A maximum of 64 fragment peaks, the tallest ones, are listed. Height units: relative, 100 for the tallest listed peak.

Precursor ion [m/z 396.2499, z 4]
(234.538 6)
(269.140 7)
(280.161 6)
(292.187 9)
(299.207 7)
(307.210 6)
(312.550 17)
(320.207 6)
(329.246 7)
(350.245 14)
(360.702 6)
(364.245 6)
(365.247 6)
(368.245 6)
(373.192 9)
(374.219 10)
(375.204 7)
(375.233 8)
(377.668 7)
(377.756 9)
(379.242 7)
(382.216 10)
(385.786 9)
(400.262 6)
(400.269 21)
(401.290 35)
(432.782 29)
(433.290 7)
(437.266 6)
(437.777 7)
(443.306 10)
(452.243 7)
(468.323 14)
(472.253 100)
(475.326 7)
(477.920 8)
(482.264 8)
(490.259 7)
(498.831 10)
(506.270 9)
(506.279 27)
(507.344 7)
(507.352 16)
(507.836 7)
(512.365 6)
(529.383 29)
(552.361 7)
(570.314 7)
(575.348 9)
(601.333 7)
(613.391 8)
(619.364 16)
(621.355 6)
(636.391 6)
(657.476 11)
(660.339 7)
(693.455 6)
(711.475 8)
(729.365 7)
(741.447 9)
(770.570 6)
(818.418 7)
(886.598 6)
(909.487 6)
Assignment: RISDPKDLKKLLR - 0.99
Mods: none
Chemical formula: C70H128N22O19
Precursor error: -1.3 ppm
Matched intensity: 33%
What each peak is:
329.246: y5 2+
385.786: y6 2+
401.290: y3
443.306: y7 2+
472.253: b4
498.831: y8-NH3 2+
507.344: y8 2+
512.365: y4-NH3
529.383: y4
613.391: y10 2+
657.476: y5
770.570: y6

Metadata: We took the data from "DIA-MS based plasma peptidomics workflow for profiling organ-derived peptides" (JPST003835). This one is from Mus musculus. Experimental condition: material: liver; extract: endogenous peptide extract. Sample preparation did not include digestion with a protease. MS/MS acquired on timsTOF HT.